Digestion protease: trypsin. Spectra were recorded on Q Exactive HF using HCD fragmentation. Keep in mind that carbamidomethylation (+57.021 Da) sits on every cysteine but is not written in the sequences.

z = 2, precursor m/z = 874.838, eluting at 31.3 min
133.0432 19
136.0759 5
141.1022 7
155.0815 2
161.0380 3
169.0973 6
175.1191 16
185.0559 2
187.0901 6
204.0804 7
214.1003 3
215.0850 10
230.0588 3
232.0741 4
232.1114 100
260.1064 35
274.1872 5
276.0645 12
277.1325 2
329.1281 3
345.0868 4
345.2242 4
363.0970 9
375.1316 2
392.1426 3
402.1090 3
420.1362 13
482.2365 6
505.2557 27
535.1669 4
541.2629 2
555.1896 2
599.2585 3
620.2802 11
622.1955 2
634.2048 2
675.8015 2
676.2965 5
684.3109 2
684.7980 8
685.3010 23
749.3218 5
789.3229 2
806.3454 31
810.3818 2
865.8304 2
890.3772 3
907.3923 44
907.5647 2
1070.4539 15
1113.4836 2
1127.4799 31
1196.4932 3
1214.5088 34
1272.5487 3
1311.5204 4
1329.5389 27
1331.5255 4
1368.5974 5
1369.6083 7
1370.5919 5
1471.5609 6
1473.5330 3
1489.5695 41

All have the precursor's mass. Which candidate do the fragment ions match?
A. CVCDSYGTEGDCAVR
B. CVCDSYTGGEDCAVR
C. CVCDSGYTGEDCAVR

C

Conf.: confident
Ion assignments: 133.0432 is a1, 136.0759 is imm(Y), 175.1191 is y1, 204.0804 is int CA-CO, 232.0741 is int CA, 232.1114 is a2, 260.1064 is b2, 274.1872 is y2, 276.0645 is int CD, 345.0868 is int CDS-H2O, 345.2242 is y3, 363.0970 is int CDS, 375.1316 is int VCD, 392.1426 is a3, 420.1362 is b3, 505.2557 is y4, 535.1669 is b4, 620.2802 is y5, 622.1955 is b5, 749.3218 is y6, 789.3229 is y7-NH3, 806.3454 is y7, 865.8304 is precursor-H2O^2+, 907.3923 is y8, 1070.4539 is y9, 1127.4799 is y10, 1196.4932 is y11-H2O, 1214.5088 is y11, 1311.5204 is y12-H2O, 1329.5389 is y12, 1471.5609 is y13-H2O, 1489.5695 is y13